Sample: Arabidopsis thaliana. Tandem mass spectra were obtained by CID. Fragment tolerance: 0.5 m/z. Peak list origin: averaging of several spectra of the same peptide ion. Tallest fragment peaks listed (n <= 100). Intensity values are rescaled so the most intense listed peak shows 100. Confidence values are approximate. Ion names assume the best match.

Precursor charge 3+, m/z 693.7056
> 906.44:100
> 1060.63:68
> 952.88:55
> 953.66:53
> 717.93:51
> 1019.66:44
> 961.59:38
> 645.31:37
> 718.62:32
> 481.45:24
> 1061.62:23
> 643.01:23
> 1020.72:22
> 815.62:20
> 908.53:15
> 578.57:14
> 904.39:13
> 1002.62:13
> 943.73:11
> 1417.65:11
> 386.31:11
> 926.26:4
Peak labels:
y7	906.44
b7	1060.63
b14²⁺	952.88
b10²⁺	717.93
y8	1019.66
b6	961.59
y5	645.31
b6²⁺	481.45
b7 isotope	1061.62
y8 isotope	1020.72
b8-H2O²⁺	578.57
b5	904.39
y8-NH3	1002.62
b10-NH3	1417.65
Assignment: (itraq8)-VENQEGVINFDEILR
Chance of being right: 90%
Theoretical neutral mass: 2078.0951 Da; Share of listed intensity explained: 75%; Bond coverage: 6 of 14